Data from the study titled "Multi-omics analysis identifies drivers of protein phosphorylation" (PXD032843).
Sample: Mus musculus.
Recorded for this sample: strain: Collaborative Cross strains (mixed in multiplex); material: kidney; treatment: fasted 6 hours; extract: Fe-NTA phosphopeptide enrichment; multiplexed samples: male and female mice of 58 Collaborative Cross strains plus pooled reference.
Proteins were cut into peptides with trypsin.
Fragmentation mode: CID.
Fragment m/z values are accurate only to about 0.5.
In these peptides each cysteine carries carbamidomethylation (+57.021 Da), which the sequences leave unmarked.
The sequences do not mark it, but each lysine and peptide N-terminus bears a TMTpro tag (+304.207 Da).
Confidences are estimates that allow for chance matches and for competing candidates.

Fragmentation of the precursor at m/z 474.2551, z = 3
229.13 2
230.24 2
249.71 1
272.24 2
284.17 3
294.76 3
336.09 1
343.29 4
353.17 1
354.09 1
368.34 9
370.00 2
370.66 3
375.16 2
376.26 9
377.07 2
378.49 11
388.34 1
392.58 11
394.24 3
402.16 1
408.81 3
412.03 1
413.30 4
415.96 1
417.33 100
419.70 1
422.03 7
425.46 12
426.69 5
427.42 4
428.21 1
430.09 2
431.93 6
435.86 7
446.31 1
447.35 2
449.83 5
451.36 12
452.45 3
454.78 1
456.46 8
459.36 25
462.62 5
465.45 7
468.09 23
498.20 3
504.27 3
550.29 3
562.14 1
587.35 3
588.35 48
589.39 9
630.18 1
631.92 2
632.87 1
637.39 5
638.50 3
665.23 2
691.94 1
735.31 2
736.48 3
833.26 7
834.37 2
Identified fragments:
272.24	y2
498.20	y4
833.26	y7
417.33	y7^2
376.26	b1
588.35	b3
378.49	b5^2
284.17	y5-H3PO4^2
413.30	b6-H3PO4^2
447.35	a2
368.34	y7-H3PO4^2 or y6^2
377.07	b1+i
589.39	b3+i
834.37	y7+i
Peptide call: AVLPAS(+79.97)PEPR
Confidence: high, 99%
PTMs: phosphorylation on S6 | Elemental formula: C54[13C]7H103N14[15N]2O20P | Monoisotopic mass: 1419.7448 Da | Mass error: -0.9 ppm | Share of listed intensity explained: 50% | Bonds covered: 5 of 9 | Order not shown by the fragments: V2-L3, P4-A5, P7-E8, P9-R10